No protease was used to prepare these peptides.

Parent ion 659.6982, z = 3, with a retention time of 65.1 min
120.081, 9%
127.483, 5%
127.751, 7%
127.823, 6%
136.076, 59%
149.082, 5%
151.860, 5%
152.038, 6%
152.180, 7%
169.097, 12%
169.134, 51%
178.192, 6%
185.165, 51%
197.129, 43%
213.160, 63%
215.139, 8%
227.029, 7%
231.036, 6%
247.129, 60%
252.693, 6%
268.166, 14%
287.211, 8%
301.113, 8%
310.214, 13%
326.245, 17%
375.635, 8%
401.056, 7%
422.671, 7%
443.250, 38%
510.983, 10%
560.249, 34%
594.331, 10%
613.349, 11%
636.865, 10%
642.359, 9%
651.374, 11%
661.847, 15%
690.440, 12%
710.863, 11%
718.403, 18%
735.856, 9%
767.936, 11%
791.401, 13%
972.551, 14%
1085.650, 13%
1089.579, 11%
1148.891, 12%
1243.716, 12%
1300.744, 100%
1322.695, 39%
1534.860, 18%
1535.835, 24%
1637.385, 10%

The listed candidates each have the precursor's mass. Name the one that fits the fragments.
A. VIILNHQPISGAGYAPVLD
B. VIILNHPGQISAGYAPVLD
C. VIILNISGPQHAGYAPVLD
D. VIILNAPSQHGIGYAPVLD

Option B. Totals of matched b and y ions: 9 for A, 11 for B, 8 for C and 8 for D.

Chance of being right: 99%
Explained peaks: 247.129 [y2], 443.250 [y4], 213.160 [b2], 326.245 [b3], 690.440 [b6], 972.551 [b9], 1085.650 [b10], 1243.716 [b12], 1300.744 [b13], 1534.860 [b15], 767.936 [b15++], 613.349 [b12-H2O++], 642.359 [b13-NH3++], 185.165 [a2], 169.097 [int(AP)], 169.134 [int(PV-CO)], 197.129 [int(PV)], 268.166 [int(APV)], 310.214 [int(PVL)], 136.076 [Imm-Y]